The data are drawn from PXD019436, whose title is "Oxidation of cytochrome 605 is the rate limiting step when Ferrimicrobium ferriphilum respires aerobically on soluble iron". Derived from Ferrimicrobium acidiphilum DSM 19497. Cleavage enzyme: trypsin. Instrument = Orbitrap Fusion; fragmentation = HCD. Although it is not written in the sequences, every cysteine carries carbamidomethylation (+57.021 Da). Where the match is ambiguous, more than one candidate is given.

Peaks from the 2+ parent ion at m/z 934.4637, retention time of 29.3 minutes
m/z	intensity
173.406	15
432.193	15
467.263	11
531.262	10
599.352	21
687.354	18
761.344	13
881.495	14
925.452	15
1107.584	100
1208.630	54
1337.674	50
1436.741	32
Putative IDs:
- GGAVM(+15.99)VETPEGPQPVEVR - 0.90
Calculated monoisotopic mass: 1866.9146 Da; Error: -0.9 ppm; Matched intensity: 83%; Bonds covered: 6 of 17; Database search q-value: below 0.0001; From protein: Uncharacterized protein (FEAC_01460, A0A0D8FYK0); Protein positions: 37-54; Peptide ends: one end was not made by the enzyme
Peak assignments:
173.406	15	?
432.193	15	b5
467.263	11	b6-CH4SO
531.262	10	b6
599.352	21	y5
687.354	18	?
761.344	13	?
881.495	14	y8
925.452	15	?
1107.584	100	y10
1208.630	54	y11
1337.674	50	y12
1436.741	32	y13